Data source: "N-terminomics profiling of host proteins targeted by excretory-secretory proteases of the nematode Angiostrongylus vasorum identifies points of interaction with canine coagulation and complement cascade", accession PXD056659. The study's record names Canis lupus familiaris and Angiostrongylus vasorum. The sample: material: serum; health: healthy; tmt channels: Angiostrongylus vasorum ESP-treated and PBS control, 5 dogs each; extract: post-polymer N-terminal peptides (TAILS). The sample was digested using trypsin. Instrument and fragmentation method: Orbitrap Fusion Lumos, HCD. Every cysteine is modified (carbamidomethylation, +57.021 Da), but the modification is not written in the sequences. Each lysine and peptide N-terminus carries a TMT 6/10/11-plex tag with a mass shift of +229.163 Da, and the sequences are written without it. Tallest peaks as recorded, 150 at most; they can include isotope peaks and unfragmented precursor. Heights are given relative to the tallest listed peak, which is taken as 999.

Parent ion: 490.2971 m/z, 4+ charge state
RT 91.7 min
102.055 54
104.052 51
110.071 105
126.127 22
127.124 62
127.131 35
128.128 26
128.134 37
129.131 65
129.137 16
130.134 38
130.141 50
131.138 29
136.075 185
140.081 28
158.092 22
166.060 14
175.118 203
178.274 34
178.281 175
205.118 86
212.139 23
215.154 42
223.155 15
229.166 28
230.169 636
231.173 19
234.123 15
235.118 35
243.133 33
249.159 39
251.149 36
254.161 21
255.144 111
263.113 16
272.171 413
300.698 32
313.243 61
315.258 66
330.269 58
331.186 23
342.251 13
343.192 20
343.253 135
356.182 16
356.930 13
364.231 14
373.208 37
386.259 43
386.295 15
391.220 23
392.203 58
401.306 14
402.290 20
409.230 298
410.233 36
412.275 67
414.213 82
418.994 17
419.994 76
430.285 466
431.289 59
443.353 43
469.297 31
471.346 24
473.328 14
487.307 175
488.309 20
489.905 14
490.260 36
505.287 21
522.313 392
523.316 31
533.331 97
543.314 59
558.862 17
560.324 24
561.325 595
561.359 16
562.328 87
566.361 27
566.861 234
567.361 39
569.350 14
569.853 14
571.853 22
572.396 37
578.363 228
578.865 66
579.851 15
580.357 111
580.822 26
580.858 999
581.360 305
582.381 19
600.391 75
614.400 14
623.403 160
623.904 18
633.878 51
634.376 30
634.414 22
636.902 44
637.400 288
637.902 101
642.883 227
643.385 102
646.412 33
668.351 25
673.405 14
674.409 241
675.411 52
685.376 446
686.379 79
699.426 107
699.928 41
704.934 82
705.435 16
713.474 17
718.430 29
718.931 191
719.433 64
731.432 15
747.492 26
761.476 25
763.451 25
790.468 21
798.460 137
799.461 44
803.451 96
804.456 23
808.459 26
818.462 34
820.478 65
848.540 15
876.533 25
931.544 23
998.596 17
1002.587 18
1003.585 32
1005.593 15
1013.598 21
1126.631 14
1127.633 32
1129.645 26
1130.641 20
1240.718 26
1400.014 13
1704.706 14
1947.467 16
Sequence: ISMLEKIYIHPR
Conf.: 0.99
Elemental formula: C85[13C]8H154N20[15N]2O21S | Theoretical neutral mass: 1957.1589 Da | Precursor error: +0.2 ppm | Protein: Prothrombin (F2, A0A8C0SEK6) | Residues: 489-500 | Observed mass: 1957.159 Da
Labelled peaks:
175.12	y1
272.17	y2
409.23	y3
205.12	y3^2
522.31	y4
685.38	y5
343.19	y5^2
798.46	y6
578.36	y7^2
642.88	y8^2
699.43	y9^2
808.46	y11^2
343.25	b1
430.29	b2
561.33	b3
674.41	b4
803.45	b5
580.86	b6^2
637.40	b7^2
718.93	b8^2
158.09	y1-NH3
254.16	y2-H2O
255.14	y2-NH3
392.20	y3-NH3
505.29	y4-NH3
668.35	y5-NH3
391.22	y6-NH3^2
569.85	y7-NH3^2
633.88	y8-H2O^2
412.28	b2-H2O
543.31	b3-H2O
571.85	b6-H2O^2
315.26	a1
402.29	a2
533.33	a3
646.41	a4
223.16	IH-CO internal
235.12	HP internal
243.13	LE internal
251.15	IH internal
414.21	YIH internal
443.35	KI-CO internal
469.30	EK-H2O internal
471.35	KI internal
487.31	EK internal
582.38	LEK-H2O internal
600.39	LEK internal
634.41	KIY internal
713.47	LEKI internal
731.43	MLEK internal
747.49	KIYI internal
763.45	EKIY internal
102.06	E immonium
104.05	M immonium
110.07	H immonium
136.08	Y immonium
230.17	whole tag
126.13	tag reporter
127.12	tag reporter
127.13	tag reporter
128.13	tag reporter
128.13	tag reporter
129.13	tag reporter
129.14	tag reporter
130.13	tag reporter
130.14	tag reporter
131.14	tag reporter
231.17	whole tag M+1
410.23	y3 M+1
431.29	b2 M+1
488.31	EK internal M+1
523.32	y4 M+1
562.33	b3 M+1
578.87	y7^2 M+1
581.36	b6^2 M+1
634.38	y8-H2O^2 M+1
637.90	b7^2 M+1
643.39	y8^2 M+1
675.41	b4 M+1
686.38	y5 M+1
699.93	y9^2 M+1
719.43	b8^2 M+1
799.46	y6 M+1
804.46	b5 M+1